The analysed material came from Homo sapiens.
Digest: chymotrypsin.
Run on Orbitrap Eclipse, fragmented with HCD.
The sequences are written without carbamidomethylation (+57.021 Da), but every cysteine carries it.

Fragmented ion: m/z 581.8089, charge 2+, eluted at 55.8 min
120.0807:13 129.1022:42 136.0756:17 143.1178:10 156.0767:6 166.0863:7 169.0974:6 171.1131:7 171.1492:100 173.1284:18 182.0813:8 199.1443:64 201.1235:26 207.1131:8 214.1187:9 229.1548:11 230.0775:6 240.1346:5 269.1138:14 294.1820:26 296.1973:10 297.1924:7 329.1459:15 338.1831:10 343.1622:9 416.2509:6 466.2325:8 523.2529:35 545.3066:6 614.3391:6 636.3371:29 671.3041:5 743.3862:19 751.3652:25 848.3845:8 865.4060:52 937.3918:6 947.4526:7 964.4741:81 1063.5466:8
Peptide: VVVNDLGGDFK - 99%
Formula: C52H83N13O17 | Calculated mass: 1161.6030 Da | Precursor mass error: +0.2 ppm | Backbone bonds with an ion: 8 of 10 | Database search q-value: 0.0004 | From protein: Peroxisomal multifunctional enzyme type 2 (HSD17B4, P51659) | Position in protein: 36-46 | Precursor neutral mass: 1161.603 Da | Residues whose order the peaks leave open: G8-D9, F10-K11
Fragment matches: 294.18 -> y2, 466.23 -> y4, 523.25 -> y5, 636.34 -> y6, 751.37 -> y7, 865.41 -> y8, 964.47 -> y9, 1063.55 -> y10, 199.14 -> b2, 129.10 -> y1-H2O, 848.38 -> y8-NH3, 947.45 -> y9-NH3, 171.15 -> a2, 143.12 -> internal LG-CO, 171.11 -> internal LG, 214.12 -> internal VN, 230.08 -> internal ND, 329.15 -> internal VND, 343.16 -> internal NDL, 120.08 -> Imm-F